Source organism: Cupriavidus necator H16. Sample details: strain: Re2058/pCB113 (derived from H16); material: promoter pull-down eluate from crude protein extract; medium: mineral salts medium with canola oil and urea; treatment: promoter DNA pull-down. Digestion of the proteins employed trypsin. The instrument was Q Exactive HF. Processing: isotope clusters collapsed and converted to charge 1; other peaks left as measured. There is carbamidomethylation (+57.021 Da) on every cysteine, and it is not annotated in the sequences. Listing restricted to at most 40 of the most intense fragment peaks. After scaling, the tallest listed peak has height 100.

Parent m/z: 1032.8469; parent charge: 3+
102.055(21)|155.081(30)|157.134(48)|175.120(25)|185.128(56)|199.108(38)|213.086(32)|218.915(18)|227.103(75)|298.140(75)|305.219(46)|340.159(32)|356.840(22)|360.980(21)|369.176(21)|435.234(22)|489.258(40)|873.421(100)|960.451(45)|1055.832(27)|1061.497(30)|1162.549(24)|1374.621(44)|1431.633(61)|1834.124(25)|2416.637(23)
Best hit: ALEPGNALFLAVTPEAAGPDTTSPATDQWR (90%)
Molecular formula: C137H210N36O46; Calculated mass: 3095.5200 Da; Organism: Cupriavidus necator; Stretches of unproven order: A1-L2, E3-A17, P19-D20, P24-D27, Q28-W29
Peak annotations:
ion	m/z
y7	873.421
internal PEA	298.140
internal EP	227.103
y13	1431.633
b2	185.128
a2	157.134
y8	960.451
y12	1374.621
y3	489.258
internal TP	199.108
internal PD	213.086
internal PGNA	340.159
internal PG	155.081
y9	1061.497
y1	175.120
y10	1162.549
internal PEAA	369.176
imm. E	102.055